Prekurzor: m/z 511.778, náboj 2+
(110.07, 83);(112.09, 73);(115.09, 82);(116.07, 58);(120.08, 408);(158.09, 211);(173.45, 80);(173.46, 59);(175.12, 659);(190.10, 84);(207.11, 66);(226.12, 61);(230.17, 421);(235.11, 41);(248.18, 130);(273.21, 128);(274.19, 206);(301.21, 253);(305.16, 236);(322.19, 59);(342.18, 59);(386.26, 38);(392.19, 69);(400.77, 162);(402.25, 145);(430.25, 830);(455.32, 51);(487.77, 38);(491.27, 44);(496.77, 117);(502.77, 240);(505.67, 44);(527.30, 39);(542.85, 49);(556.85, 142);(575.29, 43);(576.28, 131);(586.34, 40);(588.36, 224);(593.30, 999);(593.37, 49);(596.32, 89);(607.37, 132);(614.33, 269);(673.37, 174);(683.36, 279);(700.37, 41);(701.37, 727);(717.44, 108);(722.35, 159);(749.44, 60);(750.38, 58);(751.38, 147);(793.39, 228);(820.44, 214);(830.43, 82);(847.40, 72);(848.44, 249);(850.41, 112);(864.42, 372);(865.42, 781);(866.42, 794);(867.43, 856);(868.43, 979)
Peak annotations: 112.09 imm. R-NH3 | 120.08 imm. F | 158.09 y1-NH3 | 175.12 y1 | 207.11 internal SF-CO | 230.17 intact tag | 235.11 internal SF | 273.21 a1 | 301.21 b1 | 305.16 y2-NH3 | 322.19 y2 | 392.19 y3-NH3 | 402.25 a2 | 430.25 b2 | 502.77 precursor-H2O++ | 527.30 b3 | 575.29 y5-H2O | 576.28 y5-NH3 | 586.34 a4 | 593.30 y5 | 596.32 b4-H2O | 614.33 b4 | 673.37 a5 | 683.36 b5-H2O | 701.37 b5 | 722.35 y6 | 820.44 a6 | 830.43 b6-H2O | 848.44 b6
Candidate sequences:
1. [+229.1629]-AEPSSFR: secure, 99%
Mods: a TMT 6/10/11-plex tag on the N-terminus
Formula: C42[13C]4H72N11[15N]O14
Intensity explained: 53%
Cleavages seen: 6 of 6
Protein match: Phosphoethanolamine/phosphocholine phosphatase (PHOSPHO1, Q8TCT1)
Protein positions: 238-244
Protein's organism: Homo sapiens
Order not fixed by the main ion series: none

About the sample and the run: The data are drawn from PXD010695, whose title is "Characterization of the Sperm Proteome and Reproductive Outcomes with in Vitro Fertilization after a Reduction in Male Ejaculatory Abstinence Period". The sample was sourced from Homo sapiens. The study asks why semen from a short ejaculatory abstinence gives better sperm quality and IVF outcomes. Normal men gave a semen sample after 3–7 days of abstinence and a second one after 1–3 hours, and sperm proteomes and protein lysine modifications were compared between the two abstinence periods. Sample details: material: sperm from semen; clinical group: normal. The digest was prepared with trypsin. Recorded with HCD fragmentation (instrument: Orbitrap Fusion).